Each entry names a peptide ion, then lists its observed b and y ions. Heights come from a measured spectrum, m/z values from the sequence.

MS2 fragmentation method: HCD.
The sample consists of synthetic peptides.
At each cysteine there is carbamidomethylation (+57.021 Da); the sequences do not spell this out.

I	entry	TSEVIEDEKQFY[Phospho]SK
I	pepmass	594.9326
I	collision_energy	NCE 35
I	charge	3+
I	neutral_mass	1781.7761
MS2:
147.113  450 "y1",
189.087  910 "b2",
234.145  570 "y2",
318.130  260 "b3",
417.198  90 "b4",
440.702  90 "y6++",
477.174  700 "y3",
505.223  250 "y7++",
562.737  300 "y8++",
624.243  1000 "y4",
627.258  500 "y9++",
683.800  910 "y10++",
733.334  390 "y11++",
752.302  220 "y5",
797.855  220 "y12++",
841.371  80 "y13++",
880.396  390 "y6",
1009.439  300 "y7",
1124.466  550 "y8",
1253.509  360 "y9",
1366.593  210 "y10"
END

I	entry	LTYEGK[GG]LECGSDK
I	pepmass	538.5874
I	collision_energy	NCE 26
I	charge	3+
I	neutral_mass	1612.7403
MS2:
147.113  30 "y1",
215.139  260 "b2",
262.140  20 "y2",
283.616  20 "y5++",
349.172  20 "y3",
403.706  10 "b6++",
404.679  20 "y7++",
406.193  80 "y4",
460.248  10 "b7++",
507.245  30 "b4",
524.769  10 "b8++",
525.748  40 "y8++",
554.259  230 "y9++",
566.224  200 "y5",
618.780  130 "y10++",
695.266  220 "y6",
700.312  1000 "y11++",
750.835  460 "y12++",
806.404  40 "b6",
808.351  200 "y7",
919.488  10 "b7",
1050.488  20 "y8",
1107.510  110 "y9",
1236.552  30 "y10"
END

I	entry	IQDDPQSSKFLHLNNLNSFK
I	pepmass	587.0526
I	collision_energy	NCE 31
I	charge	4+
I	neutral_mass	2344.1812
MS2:
147.113  150 "y1",
242.150  210 "b2",
294.181  70 "y2",
381.213  50 "y3",
472.204  70 "b4",
495.256  60 "y4",
543.788  120 "y9++",
550.298  20 "y14+++",
600.330  20 "y10++",
608.340  50 "y5",
625.336  1000 "y16+++",
663.678  90 "y17+++",
673.864  70 "y11++",
698.846  20 "b12++",
702.020  270 "y18+++",
722.383  80 "y6",
733.699  160 "b19+++",
737.912  60 "y12++",
744.706  120 "y19+++",
781.428  130 "y13++",
824.944  360 "y14++",
836.426  280 "y7",
888.973  90 "y15++",
937.500  260 "y16++",
949.510  170 "y8",
995.013  50 "y17++",
1086.569  110 "y9",
1346.722  20 "y11"
END

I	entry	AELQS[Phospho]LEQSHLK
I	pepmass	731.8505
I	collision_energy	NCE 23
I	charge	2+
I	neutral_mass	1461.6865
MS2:
147.113  150 "y1",
201.087  240 "b2",
260.197  130 "y2",
314.171  240 "b3",
397.256  120 "y3",
442.230  150 "b4",
484.288  240 "y4",
575.269  190 "y9++",
612.346  260 "y5",
631.811  1000 "y10++",
696.332  110 "y11++",
741.389  470 "y6",
851.355  110 "b7",
854.473  260 "y7",
979.413  60 "b8",
1021.471  550 "y8",
1066.445  50 "b9",
1149.530  110 "y9",
1203.504  70 "b10",
1316.588  140 "b11"
END

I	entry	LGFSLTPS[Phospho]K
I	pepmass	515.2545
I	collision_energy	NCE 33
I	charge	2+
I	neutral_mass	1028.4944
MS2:
147.113  180 "y1",
171.113  1000 "b2",
314.111  60 "y2",
318.181  270 "b3",
405.213  200 "b4",
411.164  640 "y3",
512.212  400 "y4",
619.345  50 "b6",
625.296  160 "y5",
712.328  680 "y6",
859.396  250 "y7",
916.418  540 "y8"
END

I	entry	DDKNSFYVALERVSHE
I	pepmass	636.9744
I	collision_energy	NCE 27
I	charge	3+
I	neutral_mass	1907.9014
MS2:
148.060  357 "y1",
231.061  86 "b2",
285.119  214 "y2",
314.164  100 "y5++",
359.156  100 "b3",
372.151  114 "y3",
435.227  57 "y7++",
470.746  214 "y8++",
473.199  143 "b4",
485.219  71 "b8++",
520.280  157 "y9++",
520.738  43 "b9++",
601.812  214 "y10++",
627.321  114 "y5",
675.346  200 "y11++",
707.299  129 "b6",
718.862  572 "y12++",
719.852  129 "b12++",
756.363  171 "y6",
769.386  114 "b13++",
775.884  1000 "y13++",
812.902  243 "b14++",
839.931  114 "y14++",
869.448  257 "y7",
870.363  114 "b7",
881.431  157 "b15++",
940.485  329 "y8",
969.431  71 "b8",
1039.553  129 "y9"
END

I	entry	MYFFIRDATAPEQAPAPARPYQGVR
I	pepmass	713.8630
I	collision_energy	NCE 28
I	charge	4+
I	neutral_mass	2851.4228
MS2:
175.119  50 "y1",
295.111  150 "b2",
348.530  10 "y9+++",
404.560  40 "y11+++",
442.180  50 "b3",
522.291  80 "y9++",
546.290  370 "y15+++",
557.809  40 "y10++",
569.969  30 "y16+++",
573.276  20 "b9++",
606.336  1000 "y11++",
641.854  310 "y12++",
657.321  10 "b11++",
705.884  390 "y13++",
717.707  30 "y20+++",
719.383  20 "y6",
755.401  60 "y21+++",
770.405  180 "y14++",
804.424  160 "y22+++",
818.931  660 "y15++",
821.390  30 "b14++",
853.447  500 "y23+++",
854.450  300 "y16++",
858.433  10 "b6",
904.974  30 "y17++",
907.801  140 "y24+++",
940.492  20 "y18++",
973.460  10 "b7",
998.006  10 "y19++",
1044.497  30 "b8",
1067.531  10 "b19++",
1145.545  70 "b9",
1216.582  330 "b10",
1442.677  20 "b12"
END

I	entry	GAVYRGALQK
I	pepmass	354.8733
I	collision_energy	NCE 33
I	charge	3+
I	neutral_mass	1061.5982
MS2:
129.066  600 "b2",
147.113  920 "y1",
228.134  30 "b3",
274.153  30 "b5++",
275.171  130 "y2",
336.711  70 "y6++",
388.255  40 "y3",
418.243  1000 "y7++",
467.777  440 "y8++",
503.296  50 "y9++",
516.314  100 "y5",
547.299  910 "b5",
672.415  30 "y6",
675.357  20 "b7",
788.441  470 "b8",
835.478  110 "y7"
END

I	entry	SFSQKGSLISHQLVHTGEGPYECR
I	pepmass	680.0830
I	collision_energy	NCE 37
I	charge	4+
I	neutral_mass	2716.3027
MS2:
175.119  309 "y1",
235.108  627 "b2",
335.150  585 "y2",
362.658  223 "y5++",
464.192  287 "y3",
603.254  362 "y10++",
650.836  447 "b12++",
707.378  255 "b13++",
722.347  117 "b7",
724.308  468 "y5",
756.711  85 "y20+++",
781.330  958 "y6",
835.431  298 "b8",
841.889  117 "y14++",
885.405  330 "y15++",
910.372  255 "y7",
941.947  96 "y16++",
967.394  1000 "y8",
1068.442  809 "y9",
1070.516  117 "y19++",
1205.500  553 "y10",
1304.569  106 "y11"
END

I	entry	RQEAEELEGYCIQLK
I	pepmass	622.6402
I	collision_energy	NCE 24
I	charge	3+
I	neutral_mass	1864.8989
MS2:
147.113  130 "y1",
260.197  100 "y2",
285.167  10 "b2",
307.648  30 "b5++",
331.189  70 "y5++",
372.170  160 "b6++",
388.255  120 "y3",
412.720  90 "y6++",
414.210  40 "b3",
428.712  120 "b7++",
441.231  70 "y7++",
485.247  80 "b4",
493.233  110 "b8++",
501.340  150 "y4",
505.752  30 "y8++",
521.744  50 "b9++",
562.294  40 "y9++",
603.275  30 "b10++",
614.289  210 "b5",
661.370  390 "y5",
683.291  30 "b11++",
739.833  20 "b12++",
743.332  1000 "b6",
803.862  20 "b13++",
824.433  210 "y6",
856.416  430 "b7",
860.404  50 "b14++",
881.455  870 "y7",
985.458  180 "b8",
1010.498  350 "y8",
1042.480  170 "b9",
1123.582  40 "y9",
1205.543  50 "b10",
1365.574  20 "b11"
END